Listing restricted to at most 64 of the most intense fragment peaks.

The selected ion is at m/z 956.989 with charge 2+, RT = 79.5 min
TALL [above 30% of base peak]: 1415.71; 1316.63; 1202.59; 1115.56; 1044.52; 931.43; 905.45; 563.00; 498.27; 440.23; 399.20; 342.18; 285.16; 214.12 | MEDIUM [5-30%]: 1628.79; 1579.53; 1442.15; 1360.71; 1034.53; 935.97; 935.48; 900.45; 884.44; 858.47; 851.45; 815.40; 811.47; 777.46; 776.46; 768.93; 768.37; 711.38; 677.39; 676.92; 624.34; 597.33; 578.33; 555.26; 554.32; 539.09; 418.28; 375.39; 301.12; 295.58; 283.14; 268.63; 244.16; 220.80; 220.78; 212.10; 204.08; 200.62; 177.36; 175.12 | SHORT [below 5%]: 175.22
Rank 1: [+43.0058]-AVAGGVVNSALYNVDAGHR (confidence 0.99)
Modified residues: carbamylation on the N-terminus | Chemical formula: C81H129N27O27 | Explained intensity: 62% | Backbone bonds with an ion: 14 of 18 | Protein match: Prohibitin 1 (PHB1, P35232) | Species: Homo sapiens | Neutral mass: 1911.963 Da
Peak labels:
y1	175.12
b2	214.12
b3	285.16
b4	342.18
b5	399.20
y4	440.23
b6	498.27
y5	555.26
b7	597.33
b8	711.38
y7	768.37
y8	931.43
y9	1044.52
y10	1115.56
y11	1202.59
y12	1316.63
y13	1415.71

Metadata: The sample was prepared from Homo sapiens. Sample conditions: strain: NB4; material: cells; medium: RPMI-1640; method: label-free nanoLC-MS/MS, Q Exactive, Top10 HCD. Precursor fragmentation: HCD.